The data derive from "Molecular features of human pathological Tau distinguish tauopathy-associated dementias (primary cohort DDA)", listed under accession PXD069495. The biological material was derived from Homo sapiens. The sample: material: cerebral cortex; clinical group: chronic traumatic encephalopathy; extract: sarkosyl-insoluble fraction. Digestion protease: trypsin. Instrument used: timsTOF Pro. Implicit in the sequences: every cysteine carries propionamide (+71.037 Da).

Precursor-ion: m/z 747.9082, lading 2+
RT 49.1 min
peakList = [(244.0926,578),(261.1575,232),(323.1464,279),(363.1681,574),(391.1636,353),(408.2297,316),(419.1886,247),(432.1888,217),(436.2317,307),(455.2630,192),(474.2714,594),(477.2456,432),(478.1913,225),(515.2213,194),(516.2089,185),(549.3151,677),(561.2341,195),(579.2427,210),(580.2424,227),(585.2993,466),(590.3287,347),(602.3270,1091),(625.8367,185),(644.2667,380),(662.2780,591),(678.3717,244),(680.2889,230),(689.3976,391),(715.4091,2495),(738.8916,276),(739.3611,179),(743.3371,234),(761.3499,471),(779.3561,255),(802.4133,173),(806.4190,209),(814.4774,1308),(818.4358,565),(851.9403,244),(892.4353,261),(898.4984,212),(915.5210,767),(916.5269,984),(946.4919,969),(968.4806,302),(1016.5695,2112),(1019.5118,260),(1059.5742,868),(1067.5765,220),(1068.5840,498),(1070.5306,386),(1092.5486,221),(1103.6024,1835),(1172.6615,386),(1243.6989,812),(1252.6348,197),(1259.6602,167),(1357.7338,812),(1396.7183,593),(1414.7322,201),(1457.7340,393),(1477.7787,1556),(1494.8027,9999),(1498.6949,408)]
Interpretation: HNALIQEVISQSR - 99%
Formula: C63H107N21O21
Precursor error: +4.6 ppm
Matched intensity: 41%
Bond coverage: 9 of 12
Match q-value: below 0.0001
Protein match: Cullin-2 (CUL2, Q13617)
Protein positions: 696-708
Species: Homo sapiens
Measured neutral mass: 1493.802 Da
Peak identities:
  323.1464 b3
  436.2317 b4
  477.2456 y4
  549.3151 b5
  590.3287 y5
  689.3976 y6
  738.8916 parent-H2O++
  806.4190 b7
  818.4358 y7
  946.4919 y8
  1059.5742 y9
  1172.6615 y10
  1243.6989 y11
  1357.7338 y12
  1494.8027 parent